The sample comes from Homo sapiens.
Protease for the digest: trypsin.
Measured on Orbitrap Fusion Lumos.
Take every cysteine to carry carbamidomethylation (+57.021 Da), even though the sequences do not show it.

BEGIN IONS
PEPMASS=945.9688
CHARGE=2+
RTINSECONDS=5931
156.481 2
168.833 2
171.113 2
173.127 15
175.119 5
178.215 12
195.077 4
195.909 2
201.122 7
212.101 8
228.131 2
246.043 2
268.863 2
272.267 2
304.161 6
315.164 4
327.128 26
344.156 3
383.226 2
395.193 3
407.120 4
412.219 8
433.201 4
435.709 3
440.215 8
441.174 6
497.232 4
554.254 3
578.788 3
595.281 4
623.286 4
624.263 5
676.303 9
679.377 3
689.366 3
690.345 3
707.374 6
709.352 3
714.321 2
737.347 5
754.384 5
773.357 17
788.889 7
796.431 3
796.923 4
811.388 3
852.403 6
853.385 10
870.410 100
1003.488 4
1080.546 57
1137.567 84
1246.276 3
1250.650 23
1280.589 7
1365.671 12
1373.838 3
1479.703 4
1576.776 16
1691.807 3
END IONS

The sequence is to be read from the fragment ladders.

Neutral precursor mass: 1889.923 Da, from m/z 945.9688 at charge 2+.

y fragments, read from the C-terminus, starting with one water and one proton (19.018):
y1 175.119: +156.101 = R
y2 304.161: +129.042 = E
y3 433.201: +129.040 = E
y5 676.303: +243.102 = possibly D + K, or D + Q, or E + N, or G + W
y6 773.357: +97.054 = P
y7 870.410: +97.053 = P
y9 1080.546: +210.136 = possibly L/I + P
y10 1137.567: +57.021 = G
y11 1250.650: +113.083 = L/I
y12 1365.671: +115.021 = D
y13 1479.703: +114.032 = N
From the end of the y ladder to the whole peptide (MH+): 411.23 = residues left unassigned

From a start of one proton (1.007), the b ions read from the N-terminal end:
b2 201.122: +200.115 = possibly L/I + S, or T + V
b3 315.164: +114.042 = N
b4 412.219: +97.055 = P
b ion 811.388: +399.169 = residues left unassigned

Putting the steps together: <200.115>NPNDLG<210.136>PP<243.102>EER. This is not a full sequence. Any L could be I.

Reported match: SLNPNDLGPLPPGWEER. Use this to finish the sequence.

SL accounts for the 200.115 gap (calc. 200.116).
PL accounts for the 210.136 gap (calc. 210.137).
GW accounts for the 243.102 gap (calc. 243.101).
Calculated mass 1889.927 Da; observed 1889.923 Da.

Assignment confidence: confident
Fragment ions: 870.410 (y7); 1137.567 (y10); 1080.546 (y9); 327.128 (int(PND)); 1250.650 (y11); 773.357 (y6); 1576.776 (y14); 173.127 (a2); 1365.671 (y12); 853.385 (y7-NH3); 676.303 (y5); 412.219 (b4); 212.101 (int(NP)); 440.215 (int(PNDL)); 201.122 (b2); 788.889 (y14^2+); 304.161 (y2); 441.174 (int(NPND)); 852.403 (y7-H2O); 624.263 (b6-NH3); 175.119 (y1); 737.347 (b7-NH3); 497.232 (int(PNDLG)); 1479.703 (y13); 623.286 (b6-H2O); 315.164 (b3); 433.201 (y3); 811.388 (b8); 395.193 (b4-NH3); 171.113 (int(LG))